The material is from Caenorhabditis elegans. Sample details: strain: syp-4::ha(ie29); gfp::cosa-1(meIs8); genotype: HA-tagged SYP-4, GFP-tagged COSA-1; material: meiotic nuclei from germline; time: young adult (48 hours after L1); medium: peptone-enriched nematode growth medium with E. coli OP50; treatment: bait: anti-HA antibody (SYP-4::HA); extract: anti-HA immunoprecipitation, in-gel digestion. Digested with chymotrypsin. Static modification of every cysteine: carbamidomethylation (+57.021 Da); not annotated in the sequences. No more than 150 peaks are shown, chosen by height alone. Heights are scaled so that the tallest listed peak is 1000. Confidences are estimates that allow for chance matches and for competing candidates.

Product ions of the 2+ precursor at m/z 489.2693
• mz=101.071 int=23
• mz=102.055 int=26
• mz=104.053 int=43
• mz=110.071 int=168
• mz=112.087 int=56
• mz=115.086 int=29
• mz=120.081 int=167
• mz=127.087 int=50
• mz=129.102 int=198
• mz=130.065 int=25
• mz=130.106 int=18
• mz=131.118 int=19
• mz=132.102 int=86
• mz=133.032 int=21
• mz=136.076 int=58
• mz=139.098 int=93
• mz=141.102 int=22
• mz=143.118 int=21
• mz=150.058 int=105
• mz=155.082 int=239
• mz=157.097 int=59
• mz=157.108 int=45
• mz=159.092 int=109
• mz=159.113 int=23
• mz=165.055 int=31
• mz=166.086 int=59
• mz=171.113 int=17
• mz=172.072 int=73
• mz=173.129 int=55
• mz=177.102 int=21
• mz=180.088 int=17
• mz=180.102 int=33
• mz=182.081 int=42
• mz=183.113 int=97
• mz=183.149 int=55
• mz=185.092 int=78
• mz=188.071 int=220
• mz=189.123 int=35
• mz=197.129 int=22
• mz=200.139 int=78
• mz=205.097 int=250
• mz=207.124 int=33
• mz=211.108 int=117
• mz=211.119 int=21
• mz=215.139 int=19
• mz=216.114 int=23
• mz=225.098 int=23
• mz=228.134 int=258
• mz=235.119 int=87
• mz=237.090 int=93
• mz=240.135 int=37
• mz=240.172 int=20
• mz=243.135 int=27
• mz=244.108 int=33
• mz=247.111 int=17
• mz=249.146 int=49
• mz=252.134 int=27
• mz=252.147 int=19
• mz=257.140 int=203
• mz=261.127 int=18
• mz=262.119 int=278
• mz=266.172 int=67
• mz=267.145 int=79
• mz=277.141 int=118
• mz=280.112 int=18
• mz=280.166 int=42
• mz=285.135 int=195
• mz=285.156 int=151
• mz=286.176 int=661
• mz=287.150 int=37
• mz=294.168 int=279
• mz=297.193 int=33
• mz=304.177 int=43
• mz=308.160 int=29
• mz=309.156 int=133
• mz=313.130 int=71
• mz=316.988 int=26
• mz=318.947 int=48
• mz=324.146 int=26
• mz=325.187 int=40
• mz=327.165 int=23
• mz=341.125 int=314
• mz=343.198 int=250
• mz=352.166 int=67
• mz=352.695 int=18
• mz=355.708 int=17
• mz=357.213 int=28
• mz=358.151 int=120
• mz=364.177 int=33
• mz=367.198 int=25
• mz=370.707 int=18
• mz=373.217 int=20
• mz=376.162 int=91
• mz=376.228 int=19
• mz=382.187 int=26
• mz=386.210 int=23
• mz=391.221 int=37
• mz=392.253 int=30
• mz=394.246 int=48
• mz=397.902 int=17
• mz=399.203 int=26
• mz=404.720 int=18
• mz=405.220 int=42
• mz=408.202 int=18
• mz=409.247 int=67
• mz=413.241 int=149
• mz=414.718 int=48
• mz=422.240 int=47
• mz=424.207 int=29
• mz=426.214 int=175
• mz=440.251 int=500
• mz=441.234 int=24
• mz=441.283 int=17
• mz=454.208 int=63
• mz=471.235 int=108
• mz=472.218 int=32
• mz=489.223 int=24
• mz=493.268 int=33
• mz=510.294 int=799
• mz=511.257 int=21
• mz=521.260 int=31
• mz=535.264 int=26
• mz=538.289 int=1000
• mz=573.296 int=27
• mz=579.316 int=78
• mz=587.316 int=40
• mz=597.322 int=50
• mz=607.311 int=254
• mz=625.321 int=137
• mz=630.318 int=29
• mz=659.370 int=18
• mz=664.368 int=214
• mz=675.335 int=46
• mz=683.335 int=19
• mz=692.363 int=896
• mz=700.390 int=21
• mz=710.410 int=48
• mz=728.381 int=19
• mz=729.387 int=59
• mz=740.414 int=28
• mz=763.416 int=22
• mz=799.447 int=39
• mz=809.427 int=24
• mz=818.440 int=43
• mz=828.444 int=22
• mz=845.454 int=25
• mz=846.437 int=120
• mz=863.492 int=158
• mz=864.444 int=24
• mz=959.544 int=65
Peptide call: RHPFPGPGL
Assignment confidence: firm
Elemental formula: C46H68N14O10 | Theoretical neutral mass: 976.5243 Da | Matched intensity: 44% | From protein: Probable GMP synthase [glutamine-hydrolyzing] (gmps-1, Q09580) | Position in protein: 461-469 | Species: Caenorhabditis elegans | Peptide ends: one end was not made by the enzyme | Order not fixed by the main ion series: R1-H2
Fragment matches:
ion	m/z
immonium H	110.07
immonium R-NH3	112.09
immonium F	120.08
y1	132.10
y2-H2O	171.11
y2	189.12
internal PGP	252.13
a2	266.17
b2-NH3	277.14
y3	286.18
b2	294.17
internal PGPG	309.16
y4-H2O	325.19
y4	343.20
internal HPF	382.19
b7-H2O++	386.21
b3	391.22
internal PFPG	399.20
b8-H2O++	414.72
y5	440.25
a4	510.29
b4-NH3	521.26
b4	538.29
y6	587.32
a6	664.37
b6-NH3	675.34
b6	692.36
a8	818.44
b8	846.44